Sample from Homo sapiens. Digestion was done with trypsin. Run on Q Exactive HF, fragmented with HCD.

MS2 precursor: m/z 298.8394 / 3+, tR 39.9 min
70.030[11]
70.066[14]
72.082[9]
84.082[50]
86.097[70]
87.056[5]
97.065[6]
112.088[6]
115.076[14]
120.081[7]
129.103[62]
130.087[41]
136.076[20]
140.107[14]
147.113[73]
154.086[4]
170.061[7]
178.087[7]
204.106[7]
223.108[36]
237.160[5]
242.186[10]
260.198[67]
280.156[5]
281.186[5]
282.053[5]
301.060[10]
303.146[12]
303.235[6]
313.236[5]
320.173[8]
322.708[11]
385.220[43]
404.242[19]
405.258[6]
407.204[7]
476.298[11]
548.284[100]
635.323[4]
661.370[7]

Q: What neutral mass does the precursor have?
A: With 1.00728 as the proton mass, (m/z − 1.00728) × 3 = 893.496 Da.

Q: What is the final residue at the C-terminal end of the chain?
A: Residue: lysine (K).

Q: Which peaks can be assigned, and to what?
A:
* 548.284 = YRLD internal
* 147.113 = y1
* 86.097 = Imm-L/I
* 260.198 = y2
* 129.103 = y1-H2O
* 84.082 = Imm-K-NH3
* 385.220 = RLD internal
* 130.087 = y1-NH3
* 223.108 = a2
* 136.076 = Imm-Y
* 404.242 = y6++
* 322.708 = y5++
* 242.186 = y2-H2O
* 320.173 = YR internal
* 204.106 = b3++
* 407.204 = b3
* 112.088 = Imm-R-NH3
* 635.323 = b5

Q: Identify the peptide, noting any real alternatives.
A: SYRLDIK
P(correct): 98%
Other candidates: none close

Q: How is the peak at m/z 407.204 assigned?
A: m/z 407.204 corresponds to b3, i.e. the first 3 residues (SYR), charge 1+.

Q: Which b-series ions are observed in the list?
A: b3 and b5.